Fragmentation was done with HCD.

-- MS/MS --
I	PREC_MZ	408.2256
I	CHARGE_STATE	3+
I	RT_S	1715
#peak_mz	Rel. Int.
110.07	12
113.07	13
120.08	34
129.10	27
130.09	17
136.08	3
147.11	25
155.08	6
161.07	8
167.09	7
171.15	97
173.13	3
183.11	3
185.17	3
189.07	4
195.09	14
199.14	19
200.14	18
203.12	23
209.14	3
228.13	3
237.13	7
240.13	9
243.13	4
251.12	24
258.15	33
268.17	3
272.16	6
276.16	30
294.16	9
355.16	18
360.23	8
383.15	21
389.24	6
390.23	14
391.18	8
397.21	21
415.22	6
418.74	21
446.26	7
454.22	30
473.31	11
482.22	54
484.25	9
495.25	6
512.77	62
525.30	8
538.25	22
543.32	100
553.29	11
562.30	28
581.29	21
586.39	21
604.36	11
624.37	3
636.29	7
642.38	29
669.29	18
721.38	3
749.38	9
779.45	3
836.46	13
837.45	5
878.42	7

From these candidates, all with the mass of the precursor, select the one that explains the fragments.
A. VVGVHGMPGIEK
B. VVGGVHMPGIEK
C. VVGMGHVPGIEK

VVGMGHVPGIEK, listed as C. How many b and y ions match? 10 for A, 10 for B and 16 for C.

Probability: 0.99
What each peak is:
* 543.32 = y5
* 171.15 = a2
* 512.77 = y10++
* 258.15 = y2-H2O
* 276.16 = y2
* 642.38 = y6
* 562.30 = y11++
* 129.10 = y1-H2O
* 147.11 = y1
* 383.15 = int(GMGH)
* 397.21 = int(PGIE)
* 418.74 = y8++
* 581.29 = b6
* 199.14 = b2
* 130.09 = y1-NH3
* 195.09 = int(GH)
* 390.23 = y7++
* 836.46 = y8
* 110.07 = Imm-H
* 294.16 = int(GHV)
* 484.25 = y9++
* 161.07 = int(GM-CO)
* 525.30 = y5-H2O
* 167.09 = int(GH-CO)
* 237.13 = int(HV)
* 446.26 = y4
* 272.16 = y5++
* 155.08 = int(PG)
* 389.24 = y3
* 189.07 = int(GM)
* 243.13 = int(IE)
* 268.17 = int(PGI)
* 779.45 = y7
* 209.14 = int(HV-CO)
* 624.37 = y6-H2O